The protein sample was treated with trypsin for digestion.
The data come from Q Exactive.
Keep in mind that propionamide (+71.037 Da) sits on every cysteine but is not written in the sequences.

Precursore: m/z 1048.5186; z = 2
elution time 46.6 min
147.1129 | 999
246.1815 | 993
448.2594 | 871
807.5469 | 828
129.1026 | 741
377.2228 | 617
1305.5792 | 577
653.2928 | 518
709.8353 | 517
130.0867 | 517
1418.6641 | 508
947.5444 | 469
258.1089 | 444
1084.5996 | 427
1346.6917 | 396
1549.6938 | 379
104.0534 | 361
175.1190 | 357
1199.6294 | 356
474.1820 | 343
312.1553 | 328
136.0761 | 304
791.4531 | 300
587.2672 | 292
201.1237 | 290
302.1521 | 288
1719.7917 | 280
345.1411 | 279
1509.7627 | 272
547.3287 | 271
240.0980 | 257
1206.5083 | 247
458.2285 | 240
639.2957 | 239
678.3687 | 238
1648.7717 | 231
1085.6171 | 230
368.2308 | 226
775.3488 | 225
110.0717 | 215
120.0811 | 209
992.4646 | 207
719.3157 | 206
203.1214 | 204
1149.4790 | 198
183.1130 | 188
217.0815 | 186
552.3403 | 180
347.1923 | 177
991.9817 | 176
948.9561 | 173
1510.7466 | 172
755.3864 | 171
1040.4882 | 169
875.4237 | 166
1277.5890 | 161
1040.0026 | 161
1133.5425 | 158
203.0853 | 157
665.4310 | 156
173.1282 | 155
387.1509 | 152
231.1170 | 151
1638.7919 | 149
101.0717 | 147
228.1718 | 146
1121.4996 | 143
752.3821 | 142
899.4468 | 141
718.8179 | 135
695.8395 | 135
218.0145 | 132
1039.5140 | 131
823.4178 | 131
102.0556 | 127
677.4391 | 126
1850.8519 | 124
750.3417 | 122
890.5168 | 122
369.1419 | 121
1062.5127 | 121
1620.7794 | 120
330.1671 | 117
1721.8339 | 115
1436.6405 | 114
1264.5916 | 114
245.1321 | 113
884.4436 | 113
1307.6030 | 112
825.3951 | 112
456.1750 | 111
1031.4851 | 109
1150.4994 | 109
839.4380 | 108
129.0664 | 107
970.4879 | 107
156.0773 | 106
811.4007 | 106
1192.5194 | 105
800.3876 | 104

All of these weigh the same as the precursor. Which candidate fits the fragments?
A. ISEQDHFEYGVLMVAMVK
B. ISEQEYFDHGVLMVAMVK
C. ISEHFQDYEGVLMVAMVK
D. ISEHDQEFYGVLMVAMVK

The answer is B, ISEQEYFDHGVLMVAMVK.

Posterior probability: 99%
Assigned peaks:
y1 147.1129
y2 246.1815
y4 448.2594
y1-H2O 129.1026
y3 377.2228
b11 1305.5792
b11²⁺ 653.2928
b12²⁺ 709.8353
y1-NH3 130.0867
b12 1418.6641
y9 947.5444
int. EQ 258.1089
y10 1084.5996
y12 1346.6917
b13 1549.6938
immonium M 104.0534
y11 1199.6294
int. SEQE 474.1820
b3-H2O 312.1553
immonium Y 136.0761
y7 791.4531
b5 587.2672
b2 201.1237
int. MVA 302.1521
b15 1719.7917
int. SEQ 345.1411
y13 1509.7627
y5 547.3287
int. EQ-H2O 240.0980
b10 1206.5083
b4 458.2285
y6 678.3687
b14 1648.7717
b13²⁺ 775.3488
immonium H 110.0717
immonium F 120.0811
int. MV-CO 203.1214
b9 1149.4790
b2-H2O 183.1130
int. SE 217.0815
y17²⁺ 991.9817
y13²⁺ 755.3864
y15-NH3²⁺ 875.4237
a11 1277.5890
precursor-NH3²⁺ 1040.0026
int. AM 203.0853
a2 173.1282
int. EQE 387.1509
int. MV 231.1170
y14 1638.7919
immonium Q 101.0717
y2-H2O 228.1718
precursor-H2O²⁺ 1039.5140
immonium E 102.0556
b16 1850.8519
y8 890.5168
int. EQE-H2O 369.1419
y14-H2O 1620.7794
b3 330.1671
int. LM 245.1321
y14-NH3²⁺ 811.4007